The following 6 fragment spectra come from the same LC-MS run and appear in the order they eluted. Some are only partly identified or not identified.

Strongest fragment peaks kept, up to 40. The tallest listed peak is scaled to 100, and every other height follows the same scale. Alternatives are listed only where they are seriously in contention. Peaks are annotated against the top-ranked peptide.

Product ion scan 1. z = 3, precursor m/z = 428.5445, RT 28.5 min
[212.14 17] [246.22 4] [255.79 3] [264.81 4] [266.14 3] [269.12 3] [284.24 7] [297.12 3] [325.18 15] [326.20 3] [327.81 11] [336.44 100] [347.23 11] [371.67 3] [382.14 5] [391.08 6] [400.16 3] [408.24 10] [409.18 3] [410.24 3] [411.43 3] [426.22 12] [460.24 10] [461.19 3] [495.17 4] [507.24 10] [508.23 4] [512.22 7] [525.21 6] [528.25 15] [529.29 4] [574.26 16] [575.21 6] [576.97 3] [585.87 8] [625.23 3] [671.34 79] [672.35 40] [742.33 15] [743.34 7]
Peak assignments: y4 528.25, y11++ 585.87, y2 284.24, b4 382.14, y4 13C 529.29, y2-H2O 266.14, b7 625.23
Leading candidate: IPGNGGEMPFHK, strong
Mass error: -0.9 ppm
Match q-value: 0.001

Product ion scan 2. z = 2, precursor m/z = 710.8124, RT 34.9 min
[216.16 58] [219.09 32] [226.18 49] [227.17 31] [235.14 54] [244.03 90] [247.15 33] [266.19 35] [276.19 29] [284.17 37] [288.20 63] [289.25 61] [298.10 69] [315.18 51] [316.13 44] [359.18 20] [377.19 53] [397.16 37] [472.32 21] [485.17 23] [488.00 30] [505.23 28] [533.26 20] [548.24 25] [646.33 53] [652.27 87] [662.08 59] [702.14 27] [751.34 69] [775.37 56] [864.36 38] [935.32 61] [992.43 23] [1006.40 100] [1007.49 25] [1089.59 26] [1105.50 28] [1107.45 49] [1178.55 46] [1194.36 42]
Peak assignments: y8 1006.40, b2-H2O 298.10, a2 288.20, y7 935.32, y5 662.08, y6 775.37, b5 or y10++ 646.33, b3-H2O 397.16, y9 1105.50, precursor-H2O++ 702.14, y8 13C 1007.49, y4 533.26
Leading candidate: EWVAC(+57.02)IEEDNR, very strong
Mass error: +1.0 ppm
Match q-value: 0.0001
Protein match: Uncharacterized N-acetyltransferase YfmK (yfmK, O34536)
Taxon: Bacillus subtilis

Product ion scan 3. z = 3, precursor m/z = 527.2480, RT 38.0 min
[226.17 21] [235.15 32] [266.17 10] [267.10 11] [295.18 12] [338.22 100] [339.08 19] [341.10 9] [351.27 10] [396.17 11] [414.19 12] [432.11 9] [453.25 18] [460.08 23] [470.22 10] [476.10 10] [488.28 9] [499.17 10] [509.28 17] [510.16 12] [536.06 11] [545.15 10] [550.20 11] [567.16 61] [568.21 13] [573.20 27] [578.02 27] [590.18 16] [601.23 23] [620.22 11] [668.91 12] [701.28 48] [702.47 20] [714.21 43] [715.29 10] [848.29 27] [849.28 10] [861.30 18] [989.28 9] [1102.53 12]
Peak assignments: y2 338.22, y4 567.16, b6-H2O 701.28, y5 714.21, b5-H2O 573.20, b4-H2O 460.08, b6-H2O 13C 702.47, y6 861.30, y3 453.25, y4 13C 568.21, y9+++ 414.19, y8 1102.53, y10++ 668.91, y9++ 620.22, y4-NH3 550.20, b6-H2O++ 351.27, y5 13C 715.29, y7 989.28, b3 341.10
Leading candidate: ENPHIQFFNDYR, very strong
Mass error: +0.4 ppm
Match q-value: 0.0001
Protein match: Alkaline phosphatase D (phoD, P42251)
Taxon: Bacillus subtilis

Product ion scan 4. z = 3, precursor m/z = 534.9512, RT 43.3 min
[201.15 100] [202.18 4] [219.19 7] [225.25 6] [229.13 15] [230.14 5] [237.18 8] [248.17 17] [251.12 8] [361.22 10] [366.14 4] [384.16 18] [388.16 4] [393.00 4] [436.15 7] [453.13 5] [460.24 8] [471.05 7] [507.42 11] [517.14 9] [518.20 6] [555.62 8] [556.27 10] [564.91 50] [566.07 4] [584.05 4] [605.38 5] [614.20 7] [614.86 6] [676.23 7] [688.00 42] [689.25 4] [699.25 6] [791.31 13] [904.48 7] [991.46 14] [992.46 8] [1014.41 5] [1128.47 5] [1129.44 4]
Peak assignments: a2 201.15, y10++ 564.91, y12++ 688.00, y2 248.17, b2 229.13, y9 991.46, y7 791.31, b9++ 507.42, y3 361.22, y10-NH3++ or y10-H2O++ 556.27, y4 460.24, y9 13C 992.46, y6 676.23, y11++ 614.20, y8 904.48, b6 699.25, b9 1014.41, y10 1128.47, y11-H2O++ 605.38, y10 13C 1129.44
Leading candidate: DLFVHSIDSEVITK, very strong
Mass error: +1.0 ppm
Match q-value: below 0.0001
Protein match: Septum site-determining protein MinC (minC, Q01463)
Taxon: Bacillus subtilis

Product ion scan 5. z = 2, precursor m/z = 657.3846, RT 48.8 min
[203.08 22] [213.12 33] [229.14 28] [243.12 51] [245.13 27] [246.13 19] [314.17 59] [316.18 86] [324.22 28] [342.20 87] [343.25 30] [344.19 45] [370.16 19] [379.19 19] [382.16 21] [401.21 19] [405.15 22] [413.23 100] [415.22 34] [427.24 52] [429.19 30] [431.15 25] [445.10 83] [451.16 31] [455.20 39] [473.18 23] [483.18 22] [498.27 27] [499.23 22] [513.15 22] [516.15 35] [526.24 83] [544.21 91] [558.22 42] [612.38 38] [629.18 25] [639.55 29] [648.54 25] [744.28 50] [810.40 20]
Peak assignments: b5 526.24, y2-NH3 229.14, a5 498.27, precursor-H2O++ 648.54
Leading candidate: QLGLNNAFLPVK, weak

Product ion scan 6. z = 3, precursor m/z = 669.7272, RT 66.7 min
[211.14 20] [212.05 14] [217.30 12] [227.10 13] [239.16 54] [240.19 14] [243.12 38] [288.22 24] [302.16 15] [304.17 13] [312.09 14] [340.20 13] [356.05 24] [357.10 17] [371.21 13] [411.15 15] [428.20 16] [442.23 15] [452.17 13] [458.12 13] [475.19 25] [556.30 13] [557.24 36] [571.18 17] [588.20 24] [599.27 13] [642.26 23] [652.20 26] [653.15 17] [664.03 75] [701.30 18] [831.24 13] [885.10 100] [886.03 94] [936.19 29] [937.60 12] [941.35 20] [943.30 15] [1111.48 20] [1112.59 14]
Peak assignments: b3 243.12, y4 475.19, y5 588.20, b4 356.05, y10 1111.48, y6 701.30, y5-NH3 571.18, y8 943.30, y10 13C 1112.59, y10++ 556.30, b5-NH3 452.17, y4-NH3 458.12
Leading candidate: NGAIILLNSPALELLNVSR, strong
Mass error: +3.7 ppm
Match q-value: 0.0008
Protein match: Sensor histidine kinase WalK (walK, Q45614)
Taxon: Bacillus subtilis

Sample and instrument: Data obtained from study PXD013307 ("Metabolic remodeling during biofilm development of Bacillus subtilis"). Species of origin: Bacillus subtilis subsp. subtilis NCIB 3610 = ATCC 6051 = DSM 10. Sample details: strain: NCIB 3610; material: pellicle biofilm cells; time: 32 h. Digestion of the proteins employed trypsin. Peptides were fragmented with HCD. Fragment masses are of low resolution, good to about 0.5 m/z.